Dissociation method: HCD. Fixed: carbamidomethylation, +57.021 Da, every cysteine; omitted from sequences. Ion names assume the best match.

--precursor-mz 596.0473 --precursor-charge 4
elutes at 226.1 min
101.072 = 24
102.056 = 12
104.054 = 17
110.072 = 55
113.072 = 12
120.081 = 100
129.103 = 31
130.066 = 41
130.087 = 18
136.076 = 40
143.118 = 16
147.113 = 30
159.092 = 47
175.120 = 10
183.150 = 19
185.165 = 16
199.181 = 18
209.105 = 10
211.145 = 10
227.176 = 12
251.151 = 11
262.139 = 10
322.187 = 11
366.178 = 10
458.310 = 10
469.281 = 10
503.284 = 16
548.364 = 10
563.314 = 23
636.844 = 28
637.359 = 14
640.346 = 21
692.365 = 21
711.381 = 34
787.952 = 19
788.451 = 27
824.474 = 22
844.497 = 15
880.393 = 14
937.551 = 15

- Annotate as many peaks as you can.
  120.081 (immonium F) | 110.072 (immonium H) | 159.092 (immonium W) | 711.381 (y6) | 129.103 (y1-H2O) | 147.113 (y1) | 636.844 (y11++) | 101.072 (immonium Q) | 563.314 (y10++) | 824.474 (y7) | 640.346 (y5) | 692.365 (y12-NH3++) | 199.181 (internal LI-CO) | 130.087 (y1-NH3) | 104.054 (immonium M) | 503.284 (y4) | 937.551 (y8) | 880.393 (b8) | 227.176 (internal LI) | 322.187 (internal IAH) | 251.151 (internal HL) | 366.178 (b3) | 209.105 (internal AH) | 469.281 (y8++) | 262.139 (y2)

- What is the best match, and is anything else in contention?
  1. LN(+0.98)HVGDWGTQFGMLIAHLQDK: secure, 98%